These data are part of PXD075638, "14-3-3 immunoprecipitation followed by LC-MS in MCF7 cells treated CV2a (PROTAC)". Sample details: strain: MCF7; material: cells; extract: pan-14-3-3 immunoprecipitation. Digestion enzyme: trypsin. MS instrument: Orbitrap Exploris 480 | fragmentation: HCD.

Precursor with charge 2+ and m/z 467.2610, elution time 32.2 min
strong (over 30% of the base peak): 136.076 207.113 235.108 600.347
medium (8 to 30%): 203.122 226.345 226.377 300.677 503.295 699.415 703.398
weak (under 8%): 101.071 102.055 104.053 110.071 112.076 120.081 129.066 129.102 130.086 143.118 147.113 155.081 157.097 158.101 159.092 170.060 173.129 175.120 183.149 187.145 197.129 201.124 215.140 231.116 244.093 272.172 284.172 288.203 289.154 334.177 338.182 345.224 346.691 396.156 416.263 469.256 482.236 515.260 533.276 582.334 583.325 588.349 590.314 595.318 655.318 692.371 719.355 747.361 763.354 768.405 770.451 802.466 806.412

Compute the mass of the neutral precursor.
By the relation M = (m/z − 1.00728) × 2, M is 932.507 Da.

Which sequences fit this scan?
YAVPSAGLR [confident]

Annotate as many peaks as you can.
600.347 → y6
235.108 → b2
136.076 → imm. Y
207.113 → a2
300.677 → y6++
699.415 → y7
503.295 → y5
175.120 → y1
770.451 → y8
101.071 → internal AG-CO
583.325 → y6-NH3
416.263 → y4
129.066 → internal AG
345.224 → y3
334.177 → b3
582.334 → y6-H2O
197.129 → internal VP
288.203 → y2

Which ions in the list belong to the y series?
y1, y2, y3, y4, y5, y6, y7 and y8.